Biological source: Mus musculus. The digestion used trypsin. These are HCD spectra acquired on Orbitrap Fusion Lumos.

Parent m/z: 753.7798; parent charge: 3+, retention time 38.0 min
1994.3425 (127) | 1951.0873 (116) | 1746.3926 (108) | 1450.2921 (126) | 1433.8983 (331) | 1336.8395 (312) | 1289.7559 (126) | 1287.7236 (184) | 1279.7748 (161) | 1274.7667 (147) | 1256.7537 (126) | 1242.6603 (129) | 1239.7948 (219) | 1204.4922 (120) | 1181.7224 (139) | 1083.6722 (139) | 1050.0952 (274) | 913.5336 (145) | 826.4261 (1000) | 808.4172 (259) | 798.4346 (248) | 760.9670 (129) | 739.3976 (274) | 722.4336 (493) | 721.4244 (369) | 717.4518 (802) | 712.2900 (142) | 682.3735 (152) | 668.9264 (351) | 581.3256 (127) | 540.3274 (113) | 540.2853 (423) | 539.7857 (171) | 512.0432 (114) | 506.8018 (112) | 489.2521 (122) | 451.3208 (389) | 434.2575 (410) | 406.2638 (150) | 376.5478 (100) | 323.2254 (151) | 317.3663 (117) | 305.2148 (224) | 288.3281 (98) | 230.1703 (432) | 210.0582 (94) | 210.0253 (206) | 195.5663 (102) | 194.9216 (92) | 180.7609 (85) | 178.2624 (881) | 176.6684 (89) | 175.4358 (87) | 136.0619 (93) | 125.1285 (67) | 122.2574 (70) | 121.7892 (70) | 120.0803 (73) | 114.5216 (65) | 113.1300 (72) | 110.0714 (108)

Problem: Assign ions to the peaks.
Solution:
| m/z | ion |
|---|---|
| 451.3208 | y1 |
| 1239.7948 | y6 |
| 1336.8395 | y7 |
| 668.9264 | y7^2 |
| 1433.8983 | y8 |
| 717.4518 | y8^2 |
| 760.9670 | y9^2 |
| 913.5336 | y12^2 |
| 434.2575 | b1 |
| 581.3256 | b2 |
| 682.3735 | b3 |
| 739.3976 | b4 |
| 826.4261 | b5 |
| 808.4172 | b5-H2O |
| 406.2638 | a1 |
| 798.4346 | a5 |
| 120.0803 | imm F |
| 305.2148 | tag ion |

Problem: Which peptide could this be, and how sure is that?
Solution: [+304.2071]-EFTGSPPPSATK[+304.2071]K[+304.2071]
How sure: near certain, 99%
Alternatives: nothing close

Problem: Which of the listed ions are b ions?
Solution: b1, b2, b3, b4 and b5.

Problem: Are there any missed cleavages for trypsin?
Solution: The peptide has 1, after K12.

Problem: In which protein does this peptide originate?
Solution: TBC1 domain family member 5 (Tbc1d5, Q80XQ2), residues 574 to 586.

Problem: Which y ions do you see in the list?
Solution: y1, y6, y7, y8, y9 and y12.